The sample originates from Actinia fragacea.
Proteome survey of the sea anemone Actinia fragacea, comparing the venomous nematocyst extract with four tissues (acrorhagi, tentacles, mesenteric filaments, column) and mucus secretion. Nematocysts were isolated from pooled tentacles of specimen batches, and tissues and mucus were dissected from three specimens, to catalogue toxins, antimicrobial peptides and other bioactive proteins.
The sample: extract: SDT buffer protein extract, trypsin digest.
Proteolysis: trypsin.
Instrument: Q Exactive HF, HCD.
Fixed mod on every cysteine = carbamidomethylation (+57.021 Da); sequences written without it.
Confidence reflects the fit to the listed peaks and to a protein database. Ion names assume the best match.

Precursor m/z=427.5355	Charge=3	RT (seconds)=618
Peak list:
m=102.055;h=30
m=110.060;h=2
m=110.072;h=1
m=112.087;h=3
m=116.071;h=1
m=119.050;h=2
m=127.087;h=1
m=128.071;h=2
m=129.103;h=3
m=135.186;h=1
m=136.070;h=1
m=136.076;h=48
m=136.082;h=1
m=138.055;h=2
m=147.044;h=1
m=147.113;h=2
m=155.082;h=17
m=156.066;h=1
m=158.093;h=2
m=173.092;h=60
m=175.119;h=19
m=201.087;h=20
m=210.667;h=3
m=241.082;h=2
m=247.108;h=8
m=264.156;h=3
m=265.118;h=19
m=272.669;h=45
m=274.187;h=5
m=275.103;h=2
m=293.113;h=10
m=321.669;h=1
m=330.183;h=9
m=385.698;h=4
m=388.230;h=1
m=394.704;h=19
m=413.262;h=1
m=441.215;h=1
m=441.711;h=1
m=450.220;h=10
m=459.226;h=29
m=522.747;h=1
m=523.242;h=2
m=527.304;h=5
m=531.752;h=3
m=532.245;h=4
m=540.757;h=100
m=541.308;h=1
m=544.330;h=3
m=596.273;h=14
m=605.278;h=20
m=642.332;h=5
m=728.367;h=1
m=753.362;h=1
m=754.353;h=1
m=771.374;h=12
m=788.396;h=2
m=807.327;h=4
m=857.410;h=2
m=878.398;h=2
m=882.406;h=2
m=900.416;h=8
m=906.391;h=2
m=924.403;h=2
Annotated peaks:
  175.119 y1+ +R
  274.187 y2+ +V
  544.330 y4+ +NR
  272.669 y4++
  330.183 y5++ +D
  788.396 y6+ +E
  394.704 y6++
  459.226 y7++ +E
  540.757 y8++ +Y
  605.278 y9++ +E
  201.087 b2+ +AE
  158.093 y1-NH3+
  413.262 y3-NH3+
  527.304 y4-NH3+
  264.156 y4-NH3++
  642.332 y5-NH3+
  321.669 y5-NH3++
  771.374 y6-NH3+
  385.698 y6-H2O++
  900.416 y7-NH3+
  450.220 y7-H2O++
  531.752 y8-H2O++
  532.245 y8-NH3++
  596.273 y9-H2O++
  173.092 a2+
  265.118 internal EY-CO
  275.103 internal EY-H2O
  293.113 internal EY
  102.055 imm(E)
  112.087 imm(R-NH3)
  136.076 imm(Y)
Candidate: AEYEEDNRVR
Conf.: secure
Elemental formula: C52H81N17O21
Calculated monoisotopic mass: 1279.5793 Da
Share of listed intensity explained: 87%
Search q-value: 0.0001
Source protein: Rootletin-like isoform X1 (LOC116290534, A0A6P8HCS5)
Residues: 1399-1408
Specificity: one end was not made by the enzyme